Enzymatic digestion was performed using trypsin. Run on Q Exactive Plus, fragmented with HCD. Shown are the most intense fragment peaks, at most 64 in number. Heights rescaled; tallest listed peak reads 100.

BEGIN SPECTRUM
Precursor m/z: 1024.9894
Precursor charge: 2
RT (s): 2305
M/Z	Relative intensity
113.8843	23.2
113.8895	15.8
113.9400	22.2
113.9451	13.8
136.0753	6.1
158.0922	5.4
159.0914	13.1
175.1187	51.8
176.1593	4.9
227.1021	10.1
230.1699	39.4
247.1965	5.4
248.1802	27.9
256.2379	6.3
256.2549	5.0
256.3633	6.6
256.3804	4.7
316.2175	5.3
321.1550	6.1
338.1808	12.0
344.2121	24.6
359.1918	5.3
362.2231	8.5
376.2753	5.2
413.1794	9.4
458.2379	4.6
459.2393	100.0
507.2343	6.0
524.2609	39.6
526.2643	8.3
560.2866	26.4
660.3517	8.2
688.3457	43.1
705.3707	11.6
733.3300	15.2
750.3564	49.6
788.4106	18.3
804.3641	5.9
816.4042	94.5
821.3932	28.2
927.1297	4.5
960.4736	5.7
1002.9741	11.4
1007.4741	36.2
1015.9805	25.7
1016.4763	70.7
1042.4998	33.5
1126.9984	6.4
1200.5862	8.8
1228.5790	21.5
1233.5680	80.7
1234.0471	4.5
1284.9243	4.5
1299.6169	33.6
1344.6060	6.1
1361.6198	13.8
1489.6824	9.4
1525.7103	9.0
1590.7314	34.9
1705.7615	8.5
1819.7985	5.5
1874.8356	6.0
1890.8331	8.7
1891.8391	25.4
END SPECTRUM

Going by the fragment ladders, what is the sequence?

For precursor m/z 1024.9894 and charge 2+: neutral mass 2047.964 Da.

The y ions, taken from the C-terminus, build up from water plus a proton (19.018):
y1 175.1187: +156.1009 = R
y2 338.1808: +163.0621 = Y
y3 524.2609: +186.0801 = W
y5 750.3564: +226.0955 = a gap consistent with E + P
y6 821.3932: +71.0368 = A
y7 1007.4741: +186.0809 = W
y9 1233.5680: +226.0939 = a gap consistent with E + P
y10 1361.6198: +128.0518 = Q
y11 1489.6824: +128.0626 = Q
y12 1590.7314: +101.0490 = T
y13 1705.7615: +115.0301 = D
Last y -> MH+ (whole peptide): 343.21 = N with the terminal +229.16

Here is the b series, read from the N-terminus and starting from a proton (1.007):
b1 344.2121: +343.2048 = N with the terminal +229.16
b2 459.2393: +115.0272 = D
b3 560.2866: +101.0473 = T
b4 688.3457: +128.0591 = Q
b5 816.4042: +128.0585 = Q
b7 1042.4998: +226.0956 = a gap consistent with E + P
b8 1228.5790: +186.0792 = W
b9 1299.6169: +71.0379 = A
b11 1525.7103: +226.0934 = a gap consistent with E + P
Subtract the last b ion from the whole peptide (MH+, less water): 505.25 = a gap of unknown composition

Reading, N- to C-terminus: [+229.1629]-NDTQQ(226.0956 Da)WA(226.0934 Da)WYR (unresolved stretches are given as masses).

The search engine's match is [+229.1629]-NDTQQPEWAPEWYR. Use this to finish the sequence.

226.0956: PE, 226.095 by calculation
226.0934: PE, 226.095 by calculation
Whole peptide: calculated 2047.959 Da, measured 2047.964.

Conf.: 99%
Explained peaks:
459.2393	b2
816.4042	b5
1233.5680	y9
1016.4763	precursor-NH3^2
175.1187	y1
750.3564	y5
688.3457	b4
524.2609	y3
230.1699	tag ion
1007.4741	y7
1590.7314	y12
1299.6169	b9
1042.4998	b7
821.3932	y6
560.2866	b3
1015.9805	precursor-H2O^2
344.2121	b1
1228.5790	b8
788.4106	a5
733.3300	y5-NH3
1361.6198	y10
159.0914	immonium W
338.1808	y2
227.1021	internal PE
413.1794	internal PEW
1489.6824	y11
1525.7103	b11
1200.5862	a8
1705.7615	y13
660.3517	a4
321.1550	y2-NH3
136.0753	immonium Y
1344.6060	y10-NH3
507.2343	y3-NH3
804.3641	y6-NH3
158.0922	y1-NH3
316.2175	a1